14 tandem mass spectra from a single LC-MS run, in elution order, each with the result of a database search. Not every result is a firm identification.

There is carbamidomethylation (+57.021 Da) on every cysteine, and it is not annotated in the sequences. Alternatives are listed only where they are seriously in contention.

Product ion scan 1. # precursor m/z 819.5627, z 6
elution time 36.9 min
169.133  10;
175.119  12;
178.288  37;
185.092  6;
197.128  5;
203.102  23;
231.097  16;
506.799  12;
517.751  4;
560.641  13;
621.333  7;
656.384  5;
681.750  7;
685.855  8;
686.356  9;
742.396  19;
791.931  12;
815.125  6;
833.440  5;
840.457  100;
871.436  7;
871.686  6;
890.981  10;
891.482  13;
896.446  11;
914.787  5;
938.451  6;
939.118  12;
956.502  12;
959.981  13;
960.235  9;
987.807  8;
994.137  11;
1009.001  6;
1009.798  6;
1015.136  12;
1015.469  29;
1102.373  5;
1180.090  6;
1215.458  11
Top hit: no peptide assigned

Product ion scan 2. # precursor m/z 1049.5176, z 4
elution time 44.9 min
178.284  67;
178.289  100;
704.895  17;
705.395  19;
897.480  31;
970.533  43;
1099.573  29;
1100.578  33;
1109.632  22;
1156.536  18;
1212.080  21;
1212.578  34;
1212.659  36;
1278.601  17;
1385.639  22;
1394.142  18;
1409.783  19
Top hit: no confident match

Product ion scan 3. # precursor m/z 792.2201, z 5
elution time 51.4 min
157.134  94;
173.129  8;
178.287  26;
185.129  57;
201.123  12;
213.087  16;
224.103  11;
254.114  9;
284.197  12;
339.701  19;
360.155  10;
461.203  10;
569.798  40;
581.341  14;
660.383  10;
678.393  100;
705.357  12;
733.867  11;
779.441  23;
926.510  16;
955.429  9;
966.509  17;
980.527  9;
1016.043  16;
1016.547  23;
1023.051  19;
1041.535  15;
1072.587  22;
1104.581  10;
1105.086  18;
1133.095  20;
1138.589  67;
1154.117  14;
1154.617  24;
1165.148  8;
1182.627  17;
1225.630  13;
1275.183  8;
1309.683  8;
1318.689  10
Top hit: AIVTNDSGLMHVAAALNRPLVALYGPSSPDFTPPLSHK
Estimated probability: 90%
Error: +0.6 ppm | Share of listed intensity explained: 72%
Labelled peaks:
y(6)	678.393
a(2)	157.134
y(10)	1138.589
b(2)	185.129
y(10)^2+	569.798
y(7)	779.441
b(21)^2+	1072.587
b(20)^2+	1023.051
y(6)^2+	339.701
b(19)^2+	966.509
PD internal	213.087
y(8)	926.510
y(9)	1041.535
y(5)	581.341
y(11)	1225.630
b(3)	284.197
VT internal	201.123
y(13)^2+	705.357
y(14)^2+	733.867
y(6)-H2O	660.383
PDFT internal	461.203
PDF internal	360.155
VT-CO internal	173.129

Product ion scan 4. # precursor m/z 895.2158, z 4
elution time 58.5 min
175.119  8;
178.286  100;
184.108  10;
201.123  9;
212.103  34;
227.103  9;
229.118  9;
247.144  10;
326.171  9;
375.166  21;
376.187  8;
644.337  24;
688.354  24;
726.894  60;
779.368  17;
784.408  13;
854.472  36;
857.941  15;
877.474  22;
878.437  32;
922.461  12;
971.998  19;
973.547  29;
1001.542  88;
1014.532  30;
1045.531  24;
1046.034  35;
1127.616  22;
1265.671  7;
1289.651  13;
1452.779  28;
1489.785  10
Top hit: RTAVSEPLFPNYLFVEFDPEVIHTTTINATR
Estimated probability: 90%
Error: +2.5 ppm | Share of listed intensity explained: 77%
Labelled peaks:
b(9)	1001.542
y(13)^2+	726.894
b(8)	854.472
y(18)^2+ isotope	1046.034
PN internal	212.103
y(9)	1014.532
a(9)	973.547
y(13)	1452.779
b(6)	644.337
y(18)^2+	1045.531
b(12)^2+	688.354
y(10)	1127.616
y(8)	877.474
PNY internal	375.166
y(17)^2+	971.998
y(15)^2+	857.941
y(14)^2+	784.408
y(16)^2+	922.461
FV internal	247.144
PN-CO internal	184.108
EP internal	227.103
PEV internal	326.171
VE internal	229.118
VE-CO internal	201.123
FVE internal	376.187
y(1)	175.119

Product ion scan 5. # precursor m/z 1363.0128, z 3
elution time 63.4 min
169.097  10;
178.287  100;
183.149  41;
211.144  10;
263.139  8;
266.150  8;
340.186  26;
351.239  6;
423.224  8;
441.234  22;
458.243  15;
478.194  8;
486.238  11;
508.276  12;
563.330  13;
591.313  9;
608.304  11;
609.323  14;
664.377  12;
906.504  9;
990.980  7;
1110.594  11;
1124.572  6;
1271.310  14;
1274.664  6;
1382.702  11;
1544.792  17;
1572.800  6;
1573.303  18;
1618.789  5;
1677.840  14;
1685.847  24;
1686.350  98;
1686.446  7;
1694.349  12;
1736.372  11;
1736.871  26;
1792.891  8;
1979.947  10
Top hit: unidentified

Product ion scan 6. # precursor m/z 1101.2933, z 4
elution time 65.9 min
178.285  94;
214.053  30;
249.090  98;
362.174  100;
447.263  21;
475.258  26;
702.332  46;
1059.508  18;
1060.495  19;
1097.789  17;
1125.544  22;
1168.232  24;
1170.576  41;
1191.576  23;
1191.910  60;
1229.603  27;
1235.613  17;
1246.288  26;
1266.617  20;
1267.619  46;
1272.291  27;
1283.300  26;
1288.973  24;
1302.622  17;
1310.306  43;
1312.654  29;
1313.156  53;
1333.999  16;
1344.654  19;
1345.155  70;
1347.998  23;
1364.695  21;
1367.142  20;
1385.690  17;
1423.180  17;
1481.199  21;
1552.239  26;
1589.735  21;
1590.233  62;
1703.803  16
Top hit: TM[Oxidation]LLQNIAQSIAYNHPDCVLM[Oxidation]VLLIDERPEEVTEMQR
Estimated probability: 60%
Labelled peaks:
b(3)	362.174
b(2)	249.090
y(30)^3+ isotope	1191.910
y(22)-CH4SO^2+ isotope	1313.156
y(11)^2+	702.332
y(22)-CH4SO^2+	1312.654
y(20)-H2O^2+	1229.603
b(4)	475.258
y(30)^3+	1191.576
a(4)	447.263
y(22)^2+	1344.654

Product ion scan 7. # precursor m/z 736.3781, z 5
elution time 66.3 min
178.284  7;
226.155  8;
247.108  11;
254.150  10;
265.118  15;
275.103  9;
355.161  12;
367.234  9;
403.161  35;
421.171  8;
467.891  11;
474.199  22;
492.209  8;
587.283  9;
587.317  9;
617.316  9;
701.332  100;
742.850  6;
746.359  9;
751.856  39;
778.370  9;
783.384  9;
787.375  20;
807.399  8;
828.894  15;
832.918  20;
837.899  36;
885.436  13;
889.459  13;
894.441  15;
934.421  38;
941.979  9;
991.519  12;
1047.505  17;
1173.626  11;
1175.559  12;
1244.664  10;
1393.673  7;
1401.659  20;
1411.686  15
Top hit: EYQAIEQLAEHVPGVLLLTATPEQLGMESHFAR
Estimated probability: 99%
Error: -0.5 ppm | Share of listed intensity explained: 88%
Labelled peaks:
y(12)^2+	701.332
y(13)^2+	751.856
y(8)	934.421
y(15)^2+	837.899
b(3)-H2O	403.161
b(4)-H2O	474.199
b(15)^2+	832.918
y(14)^2+	787.375
y(12)	1401.659
y(9)	1047.505
a(2)	265.118
y(15)-H2O^2+	828.894
y(16)^2+	894.441
b(12)	1411.686
y(16)-H2O^2+	885.436
b(16)^2+	889.459
b(10)	1175.559
PEQ internal	355.161
y(12)^3+	467.891
VPG internal	254.150
y(6)	746.359
y(17)-H2O^2+	941.979
y(5)	617.316
PGVL internal	367.234
b(2)-H2O	275.103
y(14)-H2O^2+	778.370
b(14)^2+	783.384
b(5)-H2O	587.283
b(4)	492.209
b(3)	421.171
b(12)-H2O	1393.673
y(13)-H2O^2+	742.850

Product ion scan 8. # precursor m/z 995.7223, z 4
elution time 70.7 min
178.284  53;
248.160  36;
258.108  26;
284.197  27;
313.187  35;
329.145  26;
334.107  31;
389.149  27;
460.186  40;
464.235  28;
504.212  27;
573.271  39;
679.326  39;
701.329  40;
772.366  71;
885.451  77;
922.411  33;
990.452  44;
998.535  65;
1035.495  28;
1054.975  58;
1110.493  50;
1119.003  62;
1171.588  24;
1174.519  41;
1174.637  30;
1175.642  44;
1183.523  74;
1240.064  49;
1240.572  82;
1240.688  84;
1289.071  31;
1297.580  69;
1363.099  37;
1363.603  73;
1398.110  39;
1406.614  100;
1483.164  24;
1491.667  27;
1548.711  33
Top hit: MGAEAIQALLK[Acetyl]SMDLEQECEQLREELNETNSETK
Estimated probability: 99%
Error: +2.6 ppm | Share of listed intensity explained: 85%
Labelled peaks:
y(23)^2+	1406.614
y(20)^2+ isotope	1240.572
b(9)	885.451
y(19)^2+	1183.523
y(22)^2+ isotope	1363.603
b(8)	772.366
y(21)^2+	1297.580
b(10)	998.535
y(18)^2+	1119.003
y(17)^2+	1054.975
y(18)-NH3^2+	1110.493
y(20)^2+	1240.064
y(16)^2+	990.452
y(19)-H2O^2+	1174.519
b(7)	701.329
b(5)	460.186
b(6)	573.271
y(23)-NH3^2+	1398.110
y(6)	679.326
y(22)^2+	1363.099
y(2)	248.160
AIQ internal	313.187
y(8)	922.411
SMD internal	334.107
y(21)-NH3^2+	1289.071
y(9)	1035.495
y(4)	464.235
K[Acetyl]SMD internal	504.212
b(4)	389.149
y(24)^2+	1491.667
LK[Acetyl] internal	284.197
EQ internal	258.108
GAEA internal	329.145
y(24)-NH3^2+	1483.164

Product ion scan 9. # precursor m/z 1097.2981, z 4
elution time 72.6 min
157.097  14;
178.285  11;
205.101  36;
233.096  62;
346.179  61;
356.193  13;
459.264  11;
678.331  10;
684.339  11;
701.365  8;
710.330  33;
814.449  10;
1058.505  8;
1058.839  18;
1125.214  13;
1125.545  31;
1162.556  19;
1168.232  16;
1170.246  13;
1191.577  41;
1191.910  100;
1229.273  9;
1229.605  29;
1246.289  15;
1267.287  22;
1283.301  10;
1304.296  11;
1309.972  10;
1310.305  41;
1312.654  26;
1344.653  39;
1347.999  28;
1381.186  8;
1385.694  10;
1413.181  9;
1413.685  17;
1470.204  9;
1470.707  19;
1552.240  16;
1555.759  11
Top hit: TMLLQNIAQSIAYNHPDCVLMVLLIDERPEEVTEM[Oxidation]QR
Estimated probability: 85%
Error: +2.4 ppm | Share of listed intensity explained: 80%
Labelled peaks:
y(30)^3+ isotope	1191.910
b(2)	233.096
b(3)	346.179
y(30)^3+	1191.577
y(33)^3+ isotope	1310.305
y(22)^2+	1344.653
a(2)	205.101
y(11)^2+	710.330
y(28)^3+ isotope	1125.545
y(20)-H2O^2+	1229.605
y(22)-CH4SO^2+	1312.654
y(32)^3+	1267.287
y(24)^2+ isotope	1470.707
y(26)^3+ isotope	1058.839
y(23)^2+ isotope	1413.685
y(28)^3+	1125.214
LQN internal	356.193
b(6)-NH3	684.339
b(4)	459.264
y(11)-CH4SO^2+	678.331
y(33)^3+	1309.972
b(7)	814.449
y(24)^2+	1470.204
y(31)^3+	1229.273
y(23)^2+	1413.181
y(26)^3+	1058.505
b(6)	701.365
y(23)-CH4SO^2+	1381.186

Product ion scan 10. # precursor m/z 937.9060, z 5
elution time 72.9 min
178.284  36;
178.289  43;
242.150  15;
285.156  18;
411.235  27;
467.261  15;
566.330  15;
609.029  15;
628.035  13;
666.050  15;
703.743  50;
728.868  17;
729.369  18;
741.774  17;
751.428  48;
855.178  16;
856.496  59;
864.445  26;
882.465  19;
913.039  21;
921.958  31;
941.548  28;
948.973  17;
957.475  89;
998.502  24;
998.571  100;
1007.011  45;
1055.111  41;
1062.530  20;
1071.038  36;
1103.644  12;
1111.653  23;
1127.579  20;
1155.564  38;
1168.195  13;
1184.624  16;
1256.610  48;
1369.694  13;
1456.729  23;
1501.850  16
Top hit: none found

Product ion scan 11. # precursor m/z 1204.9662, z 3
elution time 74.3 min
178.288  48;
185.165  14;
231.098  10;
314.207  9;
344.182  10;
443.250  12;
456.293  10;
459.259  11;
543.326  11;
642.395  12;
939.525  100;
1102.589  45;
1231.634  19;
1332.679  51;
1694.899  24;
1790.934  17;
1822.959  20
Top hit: IVTEIFEEVAEAHLIQPTFITEYPAEVSPLAR
Estimated probability: 90%
Error: +0.1 ppm | Share of listed intensity explained: 89%
Labelled peaks:
y(9)	939.525
y(12)	1332.679
y(10)	1102.589
b(15)	1694.899
b(16)	1822.959
y(11)	1231.634
y(16)	1790.934
a(2)	185.165
b(4)	443.250
y(6)	642.395
PTFI internal	459.259
y(5)	543.326
TEI internal	344.182
TE internal	231.098
y(4)	456.293
b(3)	314.207

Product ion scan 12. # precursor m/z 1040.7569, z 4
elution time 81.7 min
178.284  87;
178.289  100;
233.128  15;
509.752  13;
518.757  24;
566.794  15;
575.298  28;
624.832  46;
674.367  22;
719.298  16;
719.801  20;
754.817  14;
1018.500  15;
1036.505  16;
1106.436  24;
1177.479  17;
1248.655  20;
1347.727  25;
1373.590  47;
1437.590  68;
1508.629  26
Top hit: LEEHGALANTIVVVATASESAALQYLAPYAGCAM[Oxidation]GEYFR
Estimated probability: 60%
Labelled peaks:
y(12)	1437.590
y(12)-CH4SO	1373.590
b(12)^2+	624.832
b(11)^2+	575.298
y(13)	1508.629
b(13)	1347.727
b(10)^2+	518.757
y(9)	1106.436
b(13)^2+	674.367
y(12)^2+ isotope	719.801
b(12)	1248.655
y(10)	1177.479
b(10)	1036.505
y(12)^2+	719.298
b(10)-H2O	1018.500
y(13)^2+	754.817
b(10)-H2O^2+	509.752

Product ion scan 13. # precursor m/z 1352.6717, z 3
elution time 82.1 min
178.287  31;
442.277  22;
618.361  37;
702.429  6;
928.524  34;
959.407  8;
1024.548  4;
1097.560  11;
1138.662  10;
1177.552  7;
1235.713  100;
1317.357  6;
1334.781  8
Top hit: AAFEQYPQEIACIIVEPVAGNM[Oxidation]NCVPPLPEFLPGLR
Estimated probability: 60%
Labelled peaks:
y(11)	1235.713
y(11)^2+	618.361
y(8)	928.524
y(4)	442.277
y(20)^2+	1097.560
y(10)	1138.662
y(12)	1334.781
b(10)	1177.552
y(6)	702.429

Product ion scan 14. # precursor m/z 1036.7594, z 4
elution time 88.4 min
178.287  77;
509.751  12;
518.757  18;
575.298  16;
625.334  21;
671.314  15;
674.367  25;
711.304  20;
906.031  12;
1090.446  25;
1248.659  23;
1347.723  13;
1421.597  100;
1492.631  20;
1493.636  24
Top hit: LEEHGALANTIVVVATASESAALQYLAPYAGCAMGEYFR
Estimated probability: 60%
Labelled peaks:
y(12)	1421.597
b(13)^2+	674.367
y(9)	1090.446
y(13) isotope	1493.636
b(12)	1248.659
y(13)	1492.631
y(12)^2+	711.304
b(10)^2+	518.757
b(11)^2+	575.298
y(5)	671.314
b(13)	1347.723
b(10)-H2O^2+	509.751

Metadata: Sample source (organism): Escherichia coli. Protease for the digest: trypsin. Instrument = Orbitrap Fusion Lumos.